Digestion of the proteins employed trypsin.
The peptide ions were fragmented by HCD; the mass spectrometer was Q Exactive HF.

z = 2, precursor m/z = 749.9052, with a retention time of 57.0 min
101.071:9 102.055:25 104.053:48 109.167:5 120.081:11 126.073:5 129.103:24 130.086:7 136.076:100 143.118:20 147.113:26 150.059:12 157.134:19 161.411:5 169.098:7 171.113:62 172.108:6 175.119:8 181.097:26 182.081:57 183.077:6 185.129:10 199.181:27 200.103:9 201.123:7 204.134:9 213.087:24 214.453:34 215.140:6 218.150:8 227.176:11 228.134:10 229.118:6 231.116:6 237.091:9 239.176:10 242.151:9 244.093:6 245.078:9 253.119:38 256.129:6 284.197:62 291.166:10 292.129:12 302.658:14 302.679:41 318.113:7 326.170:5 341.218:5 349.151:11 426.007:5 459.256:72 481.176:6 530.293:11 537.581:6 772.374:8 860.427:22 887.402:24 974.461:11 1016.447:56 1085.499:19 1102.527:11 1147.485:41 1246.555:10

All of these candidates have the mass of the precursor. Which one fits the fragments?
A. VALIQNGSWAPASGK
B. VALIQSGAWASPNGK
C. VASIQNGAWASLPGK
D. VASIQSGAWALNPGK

A
b and y ions matched: 10 for A, 6 for B, 3 for C and 3 for D.

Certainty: 99%
Interpreted peaks:
| m/z | ion |
|---|---|
| 101.071 | immonium Q |
| 129.103 | y1-H2O |
| 130.086 | y1-NH3 |
| 143.118 | a2 |
| 147.113 | y1 |
| 171.113 | b2 |
| 204.134 | y2 |
| 256.129 | internal PAS |
| 284.197 | b3 |
| 291.166 | y3 |
| 459.256 | y5 |
| 530.293 | y6 |
| 860.427 | y9 |
| 974.461 | y10 |
| 1085.499 | y11-NH3 |
| 1102.527 | y11 |